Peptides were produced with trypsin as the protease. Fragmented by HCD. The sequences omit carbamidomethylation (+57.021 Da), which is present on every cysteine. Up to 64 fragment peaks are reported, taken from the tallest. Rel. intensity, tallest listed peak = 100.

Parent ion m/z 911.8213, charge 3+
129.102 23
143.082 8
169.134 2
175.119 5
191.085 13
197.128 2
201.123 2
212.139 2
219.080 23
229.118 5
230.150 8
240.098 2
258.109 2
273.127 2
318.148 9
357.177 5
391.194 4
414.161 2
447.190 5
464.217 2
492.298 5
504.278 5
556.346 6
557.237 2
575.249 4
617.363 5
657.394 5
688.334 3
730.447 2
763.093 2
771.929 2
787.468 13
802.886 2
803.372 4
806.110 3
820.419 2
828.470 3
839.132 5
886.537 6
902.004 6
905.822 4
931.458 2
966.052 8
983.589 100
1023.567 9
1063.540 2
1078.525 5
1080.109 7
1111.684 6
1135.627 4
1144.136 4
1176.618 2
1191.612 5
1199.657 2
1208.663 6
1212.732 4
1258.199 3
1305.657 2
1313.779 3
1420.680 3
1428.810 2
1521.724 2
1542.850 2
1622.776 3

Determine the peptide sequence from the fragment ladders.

The 3+ precursor at m/z 911.8213 corresponds to a neutral mass of 2732.442 Da.

With water plus a proton (19.018) as the starting point, the y ladder from the C-terminus reads:
y1 175.119: +156.101 = R
y3 391.194: +216.075 = a gap that could be D + T, or E + S
y4 504.278: +113.084 = L/I
y5 617.363: +113.085 = L/I
y6 730.447: +113.084 = L/I
y7 787.468: +57.021 = G
y8 886.537: +99.069 = V
y9 983.589: +97.052 = P
y10 1111.684: +128.095 = K
y11 1212.732: +101.048 = T
y12 1313.779: +101.047 = T
y13 1428.810: +115.031 = D
y14 1542.850: +114.040 = N
Gap from the last y ion to MH+: 1190.60 = a stretch that the mass alone does not identify

b ladder, read from the N-terminal end, beginning with a proton (1.007):
b2 219.080: +218.073 = a gap that could be A + M(+15.99), or M + S
b3 318.148: +99.068 = V
b4 447.190: +129.042 = E
b5 575.249: +128.059 = Q
b6 688.334: +113.085 = L/I
b8 931.458: +243.124 = a gap that could be D + K, or R + S
b9 1078.525: +147.067 = F
b10 1191.612: +113.087 = L/I
b11 1305.657: +114.045 = N
b12 1420.680: +115.023 = D
b13 1521.724: +101.044 = T
b14 1622.776: +101.052 = T

These steps get as far as [218.073]VEQL[243.124]FLNDTTKPVGLLL[216.075]R, leaving the gaps open. I and L are not distinguished.

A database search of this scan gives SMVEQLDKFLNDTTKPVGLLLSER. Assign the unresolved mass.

SM accounts for the 218.073 gap (calc. 218.073).
DK accounts for the 243.124 gap (calc. 243.122).
SE accounts for the 216.075 gap (calc. 216.075).
The whole peptide comes to 2732.442 Da, against 2732.442 measured.

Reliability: 99%
Peak labels:
175.119 → y1 +R
391.194 → y3 +SE
504.278 → y4 +L
617.363 → y5 +L
730.447 → y6 +L
787.468 → y7 +G
886.537 → y8 +V
983.589 → y9 +P
492.298 → y9++
1111.684 → y10 +K
556.346 → y10++
1212.732 → y11 +T
1313.779 → y12 +T
657.394 → y12++
1428.810 → y13 +D
1542.850 → y14 +N
771.929 → y14++
828.470 → y15++ +L
902.004 → y16++ +F
966.052 → y17++ +K
1023.567 → y18++ +D
1080.109 → y19++ +L
1144.136 → y20++ +Q
1208.663 → y21++ +E
806.110 → y21+++
1258.199 → y22++ +V
839.132 → y22+++
219.080 → b2 +SM
318.148 → b3 +V
447.190 → b4 +E
575.249 → b5 +Q
688.334 → b6 +L
931.458 → b8 +DK
1078.525 → b9 +F
1191.612 → b10 +L
1305.657 → b11 +N
1420.680 → b12 +D
1521.724 → b13 +T
1622.776 → b14 +T
1135.627 → y20-NH3++
1199.657 → y21-H2O++
557.237 → b5-H2O
802.886 → b14-H2O++
191.085 → a2
905.822 → p-H2O+++
169.134 → int. PV-CO
197.128 → int. PV
201.123 → int. LS
212.139 → int. TK-H2O
229.118 → int. VE
230.150 → int. TK
240.098 → int. EQ-H2O
258.109 → int. EQ
357.177 → int. VEQ